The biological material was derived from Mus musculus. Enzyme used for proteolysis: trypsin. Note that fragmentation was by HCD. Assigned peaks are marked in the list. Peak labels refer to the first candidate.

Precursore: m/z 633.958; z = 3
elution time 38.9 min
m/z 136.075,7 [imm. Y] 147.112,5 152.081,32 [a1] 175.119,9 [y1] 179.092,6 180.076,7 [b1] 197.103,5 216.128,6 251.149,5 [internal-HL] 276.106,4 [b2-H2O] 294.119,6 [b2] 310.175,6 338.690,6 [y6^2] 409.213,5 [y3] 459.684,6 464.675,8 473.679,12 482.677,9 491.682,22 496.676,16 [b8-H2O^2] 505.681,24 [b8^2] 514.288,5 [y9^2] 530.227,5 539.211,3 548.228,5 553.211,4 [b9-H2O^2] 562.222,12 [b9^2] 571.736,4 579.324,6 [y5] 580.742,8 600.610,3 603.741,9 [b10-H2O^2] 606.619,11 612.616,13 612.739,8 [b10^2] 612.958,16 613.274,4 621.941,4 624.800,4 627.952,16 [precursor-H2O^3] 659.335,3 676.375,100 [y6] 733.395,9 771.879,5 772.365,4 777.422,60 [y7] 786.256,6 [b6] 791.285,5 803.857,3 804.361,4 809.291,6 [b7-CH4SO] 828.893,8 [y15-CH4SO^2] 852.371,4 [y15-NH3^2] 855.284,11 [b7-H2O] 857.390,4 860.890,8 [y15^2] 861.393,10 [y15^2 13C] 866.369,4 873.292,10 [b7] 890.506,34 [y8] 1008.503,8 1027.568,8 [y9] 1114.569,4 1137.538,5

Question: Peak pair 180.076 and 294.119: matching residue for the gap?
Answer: Peak-to-peak difference 114.043; matches asparagine (N), residue mass 114.043.

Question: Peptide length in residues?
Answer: Peptide length = 16 residues.

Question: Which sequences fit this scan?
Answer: (+42.01)-HNNC(+57.02)M(+15.99)ASHLTPAVYAR
Match confidence: 85%
Other contenders: none in contention

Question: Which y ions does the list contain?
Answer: y1, y3, y5, y6, y7, y8, y9 and y15.